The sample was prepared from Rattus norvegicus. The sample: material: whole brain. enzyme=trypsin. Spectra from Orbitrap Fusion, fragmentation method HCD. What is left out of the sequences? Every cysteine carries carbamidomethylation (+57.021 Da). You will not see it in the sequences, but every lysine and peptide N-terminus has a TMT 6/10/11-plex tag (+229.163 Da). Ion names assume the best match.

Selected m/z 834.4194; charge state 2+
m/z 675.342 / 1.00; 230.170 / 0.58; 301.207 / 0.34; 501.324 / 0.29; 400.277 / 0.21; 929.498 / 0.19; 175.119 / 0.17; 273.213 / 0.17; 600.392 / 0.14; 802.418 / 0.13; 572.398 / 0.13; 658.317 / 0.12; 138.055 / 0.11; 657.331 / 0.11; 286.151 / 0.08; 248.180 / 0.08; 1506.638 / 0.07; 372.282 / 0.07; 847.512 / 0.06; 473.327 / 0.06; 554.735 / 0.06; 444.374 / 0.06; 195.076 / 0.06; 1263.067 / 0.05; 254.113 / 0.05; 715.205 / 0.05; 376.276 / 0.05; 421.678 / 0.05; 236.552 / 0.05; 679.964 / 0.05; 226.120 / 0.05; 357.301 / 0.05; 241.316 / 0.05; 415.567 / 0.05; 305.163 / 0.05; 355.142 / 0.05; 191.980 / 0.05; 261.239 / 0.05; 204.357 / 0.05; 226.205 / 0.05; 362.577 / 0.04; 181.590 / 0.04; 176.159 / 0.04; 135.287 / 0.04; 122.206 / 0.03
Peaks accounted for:
y1 +R 175.119
y6 675.342
b1 +A 301.207
b2 +V 400.277
b3 +T 501.324
b4 +V 600.392
y2-NH3 286.151
y6-H2O 657.331
y6-NH3 658.317
b7-CH4SO 929.498
a1 273.213
a2 372.282
a3 473.327
a4 572.398
parent-CH4SO^2+ 802.418
cleaved tag 230.170
Candidates:
1. AVTVM(ox)MDPSSTQR (confidence 0.60)
2. AVTVMM(ox)DPSSTQR (confidence 0.40)
Same sequence; the site is what is uncertain.
Neutral mass: 1666.824 Da